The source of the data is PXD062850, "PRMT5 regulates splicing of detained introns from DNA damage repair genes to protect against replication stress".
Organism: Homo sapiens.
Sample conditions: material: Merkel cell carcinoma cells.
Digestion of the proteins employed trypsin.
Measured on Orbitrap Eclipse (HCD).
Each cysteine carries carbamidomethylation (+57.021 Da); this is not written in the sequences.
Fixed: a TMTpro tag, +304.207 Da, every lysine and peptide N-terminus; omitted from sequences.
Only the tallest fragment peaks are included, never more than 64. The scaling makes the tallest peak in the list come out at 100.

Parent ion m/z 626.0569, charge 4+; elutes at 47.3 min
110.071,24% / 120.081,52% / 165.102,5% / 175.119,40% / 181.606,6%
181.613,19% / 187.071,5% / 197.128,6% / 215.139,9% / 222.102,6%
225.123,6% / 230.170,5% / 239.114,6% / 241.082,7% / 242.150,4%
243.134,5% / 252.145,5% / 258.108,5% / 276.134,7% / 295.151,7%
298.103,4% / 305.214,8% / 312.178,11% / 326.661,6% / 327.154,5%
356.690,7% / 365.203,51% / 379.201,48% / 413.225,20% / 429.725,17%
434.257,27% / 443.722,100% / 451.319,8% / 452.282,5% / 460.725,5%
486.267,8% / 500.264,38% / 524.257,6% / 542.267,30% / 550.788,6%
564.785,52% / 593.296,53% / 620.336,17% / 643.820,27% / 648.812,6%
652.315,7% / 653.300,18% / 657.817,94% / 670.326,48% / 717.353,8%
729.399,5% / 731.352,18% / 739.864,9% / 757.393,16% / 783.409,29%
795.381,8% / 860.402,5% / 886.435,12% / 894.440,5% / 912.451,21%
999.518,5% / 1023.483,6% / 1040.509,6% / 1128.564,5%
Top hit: EWHELEGEFQELQETHR [99%]
Modified residues: only the fixed ones
Molecular formula: C104[13C]7H162N28[15N]2O36
Calculated monoisotopic mass: 2500.1944 Da
Precursor mass error: +1.7 ppm
Explained intensity: 80%
Cleavages seen: 16 of 16
Protein's organism: Homo sapiens
Stretches of unproven order: none
Fragment annotation:
110.071,24% Imm-H / 120.081,52% Imm-F / 165.102,5% unknown / 175.119,40% y1+ / 181.606,6% unknown
181.613,19% unknown / 187.071,5% int. EG / 197.128,6% unknown / 215.139,9% int. EL-CO / 222.102,6% unknown
225.123,6% int. EL-H2O / 230.170,5% unknown / 239.114,6% int. TH / 241.082,7% unknown / 242.150,4% int. LQ
243.134,5% int. EL / 252.145,5% unknown / 258.108,5% int. QE / 276.134,7% int. FQ / 295.151,7% y2-NH3+
298.103,4% unknown / 305.214,8% tag ion / 312.178,11% y2+ / 326.661,6% y5-H2O++ / 327.154,5% y5-NH3++
356.690,7% unknown / 365.203,51% unknown / 379.201,48% b3++ / 413.225,20% y3+ / 429.725,17% unknown
434.257,27% b1+ / 443.722,100% b4++ / 451.319,8% unknown / 452.282,5% unknown / 460.725,5% unknown
486.267,8% unknown / 500.264,38% b5++ / 524.257,6% y4-H2O+ / 542.267,30% y4+ / 550.788,6% unknown
564.785,52% b6++ / 593.296,53% b7++ / 620.336,17% b2+ / 643.820,27% unknown / 648.812,6% b8-H2O++
652.315,7% y5-H2O+ / 653.300,18% y5-NH3+ / 657.817,94% b8++ / 670.326,48% y5+ / 717.353,8% unknown
729.399,5% a3+ / 731.352,18% b9++ / 739.864,9% unknown / 757.393,16% b3+ / 783.409,29% y6+
795.381,8% b10++ / 860.402,5% unknown / 886.435,12% b4+ / 894.440,5% y7-H2O+ / 912.451,21% y7+
999.518,5% b5+ / 1023.483,6% y8-NH3+ / 1040.509,6% y8+ / 1128.564,5% b6+